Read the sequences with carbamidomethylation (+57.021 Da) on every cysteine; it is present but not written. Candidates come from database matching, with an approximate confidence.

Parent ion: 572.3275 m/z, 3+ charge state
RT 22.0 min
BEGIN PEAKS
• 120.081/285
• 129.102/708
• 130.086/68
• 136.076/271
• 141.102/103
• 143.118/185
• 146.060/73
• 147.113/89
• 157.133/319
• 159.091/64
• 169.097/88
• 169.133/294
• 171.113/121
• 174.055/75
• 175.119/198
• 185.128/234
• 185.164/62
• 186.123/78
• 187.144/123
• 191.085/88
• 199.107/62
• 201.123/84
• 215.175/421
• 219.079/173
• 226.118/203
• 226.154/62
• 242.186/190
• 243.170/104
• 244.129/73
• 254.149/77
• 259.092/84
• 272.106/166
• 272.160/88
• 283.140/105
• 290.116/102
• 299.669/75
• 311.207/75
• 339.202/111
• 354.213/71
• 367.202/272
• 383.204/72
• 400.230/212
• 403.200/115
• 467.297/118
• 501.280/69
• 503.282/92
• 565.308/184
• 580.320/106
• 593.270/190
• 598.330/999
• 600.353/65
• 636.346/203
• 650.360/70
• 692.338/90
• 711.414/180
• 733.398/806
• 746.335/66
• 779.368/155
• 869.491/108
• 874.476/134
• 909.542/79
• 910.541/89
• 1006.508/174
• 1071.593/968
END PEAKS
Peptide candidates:
- IASMLKPGAIPANIYR	very high, 99%
Mods: none
Precursor error: +0.4 ppm
Backbone bonds with an ion: 10 of 15
Protein: Peptidase M24 (Cthe_0541, A3DCU8)
Protein positions: 288-303
Stretches of unproven order: I1-A2, P7-A9, N13-Y15
Matched peaks:
m/z 136.076: Y immonium
m/z 157.133: a2
m/z 175.119: y1
m/z 185.128: b2
m/z 226.118: int. PGA
m/z 254.149: b3-H2O
m/z 272.106: int. ASM-H2O
m/z 272.160: b3
m/z 283.140: int. PAN
m/z 290.116: int. ASM
m/z 339.202: int. PGAI
m/z 354.213: int. KPGA
m/z 367.202: y6++
m/z 403.200: b4
m/z 565.308: y4
m/z 600.353: y11++
m/z 636.346: y5
m/z 733.398: y6
m/z 869.491: b9
m/z 1071.593: y10

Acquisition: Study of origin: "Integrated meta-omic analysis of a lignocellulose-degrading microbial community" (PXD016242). Conditions of this sample: organism: SEM1b microbial consortium (Ruminiclostridium thermocellum, Coprothermobacter proteolyticus, Methanothermobacter thermautotrophicus and others); material: cells from culture; medium: spruce cellulose medium; time: 18 h. Digest: trypsin. Spectra were acquired by HCD fragmentation; the instrument was Q Exactive.